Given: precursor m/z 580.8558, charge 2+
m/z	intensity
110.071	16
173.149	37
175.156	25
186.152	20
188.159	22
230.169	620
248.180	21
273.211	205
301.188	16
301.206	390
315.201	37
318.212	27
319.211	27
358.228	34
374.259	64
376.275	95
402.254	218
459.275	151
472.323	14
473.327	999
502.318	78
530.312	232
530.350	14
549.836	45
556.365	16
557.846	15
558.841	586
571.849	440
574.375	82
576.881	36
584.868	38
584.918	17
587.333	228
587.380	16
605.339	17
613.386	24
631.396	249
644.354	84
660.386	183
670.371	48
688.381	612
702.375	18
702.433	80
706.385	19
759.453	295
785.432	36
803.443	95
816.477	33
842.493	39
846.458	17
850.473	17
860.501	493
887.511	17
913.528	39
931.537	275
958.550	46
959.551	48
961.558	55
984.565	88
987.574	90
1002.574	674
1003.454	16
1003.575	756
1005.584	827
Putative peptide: [TMT6plex]-ATGAGTPK[TMT6plex]
Chance of being right: 99%
Molecular formula: C45[13C]8H91N11[15N]2O15 | Share of listed intensity explained: 58% | Backbone bonds with an ion: 7 of 7 | Neutral mass: 1159.697 Da
Fragment matches: whole tag (230.169); a1 (273.211); b1 (301.206); a2 (374.259); y1 (376.275); b2 (402.254); b3 (459.275); y2 (473.327); a4 (502.318); b4 (530.312); y3-18 (556.365); p-18(2+) (571.849); y3 (574.375); b5 (587.333); y4-18 (613.386); y4 (631.396); a6 (660.386); b6-18 (670.371); b6 (688.381); y5 (702.433); y6 (759.453); b7 (785.432); y7-18 (842.493); y7 (860.501)

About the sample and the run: Sample species: Felis catus. Protein cleavage by trypsin. Instrument = Orbitrap Fusion Lumos.